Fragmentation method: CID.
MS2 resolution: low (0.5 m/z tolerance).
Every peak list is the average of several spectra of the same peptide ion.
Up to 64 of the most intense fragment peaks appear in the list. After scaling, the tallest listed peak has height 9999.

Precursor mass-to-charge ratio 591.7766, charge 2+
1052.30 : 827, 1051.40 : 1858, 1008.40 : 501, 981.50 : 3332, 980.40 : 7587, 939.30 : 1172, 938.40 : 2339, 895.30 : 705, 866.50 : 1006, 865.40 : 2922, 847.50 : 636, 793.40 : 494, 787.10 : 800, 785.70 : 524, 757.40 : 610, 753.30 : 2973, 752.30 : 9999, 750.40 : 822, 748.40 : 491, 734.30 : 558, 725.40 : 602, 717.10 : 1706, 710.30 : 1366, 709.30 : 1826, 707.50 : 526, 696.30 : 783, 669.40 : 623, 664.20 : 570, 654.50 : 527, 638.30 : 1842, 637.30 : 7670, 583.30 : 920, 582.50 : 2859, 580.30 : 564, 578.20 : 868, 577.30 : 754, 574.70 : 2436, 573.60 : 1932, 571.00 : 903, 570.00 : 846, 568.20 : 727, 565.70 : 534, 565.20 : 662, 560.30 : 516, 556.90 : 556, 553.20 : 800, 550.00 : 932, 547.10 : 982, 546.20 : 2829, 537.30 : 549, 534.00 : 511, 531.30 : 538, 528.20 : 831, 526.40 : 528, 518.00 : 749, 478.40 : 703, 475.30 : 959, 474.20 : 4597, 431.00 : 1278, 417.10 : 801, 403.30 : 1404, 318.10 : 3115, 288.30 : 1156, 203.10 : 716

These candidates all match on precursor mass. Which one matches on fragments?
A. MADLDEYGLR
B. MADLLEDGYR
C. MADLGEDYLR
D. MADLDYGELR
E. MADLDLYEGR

The answer is D. Match counts for b and y ions: 13 for A, 9 for B, 11 for C, 16 for D and 11 for E.

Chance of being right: 99%
Assigned peaks:
- 203.10: b(2)
- 288.30: y(2)
- 318.10: b(3)
- 417.10: y(3)
- 474.20: y(4)
- 475.30: y(4) isotope
- 526.40: y(9)^2
- 528.20: b(5)-18
- 546.20: b(5)
- 547.10: b(5) isotope
- 637.30: y(5)
- 638.30: y(5) isotope
- 709.30: b(6)
- 734.30: y(6)-18
- 748.40: b(7)-18
- 752.30: y(6)
- 753.30: y(6) isotope
- 847.50: y(7)-18
- 865.40: y(7)
- 866.50: y(7) isotope
- 895.30: b(8)
- 980.40: y(8)
- 981.50: y(8) isotope
- 1008.40: b(9)
- 1051.40: y(9)
- 1052.30: y(9) isotope